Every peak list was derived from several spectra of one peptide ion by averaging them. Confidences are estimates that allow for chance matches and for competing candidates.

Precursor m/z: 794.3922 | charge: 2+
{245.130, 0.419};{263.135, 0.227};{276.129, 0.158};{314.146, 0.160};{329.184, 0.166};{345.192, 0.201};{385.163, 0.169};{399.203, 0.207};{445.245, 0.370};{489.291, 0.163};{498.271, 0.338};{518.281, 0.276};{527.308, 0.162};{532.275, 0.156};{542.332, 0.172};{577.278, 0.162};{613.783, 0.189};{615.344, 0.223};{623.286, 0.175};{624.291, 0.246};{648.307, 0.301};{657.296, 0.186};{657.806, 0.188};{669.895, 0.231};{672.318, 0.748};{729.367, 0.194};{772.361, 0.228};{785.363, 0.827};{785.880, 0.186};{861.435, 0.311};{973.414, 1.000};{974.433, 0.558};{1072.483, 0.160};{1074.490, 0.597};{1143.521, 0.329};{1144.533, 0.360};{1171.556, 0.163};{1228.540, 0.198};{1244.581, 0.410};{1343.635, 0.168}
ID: MLVTAVGMHTEWGR, near certain, 99%
Modified residues: none
Chemical formula: C69H110N20O19S2
Theoretical neutral mass: 1586.7698 Da
Matched intensity: 56%
Backbone bonds with an ion: 7 of 13
Fragment ions:
245.130 b2
445.245 b4
498.271 b5-H2O
613.783 y11-H2O++
615.344 b6
648.307 y5
672.318 y12++
785.363 y6
785.880 parent-NH3++
973.414 y8
974.433 y8 M+1
1072.483 y9
1143.521 y10
1144.533 y10 M+1
1244.581 y11
1343.635 y12

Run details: The sample under study is from Zea mays. Acquired with CID fragmentation.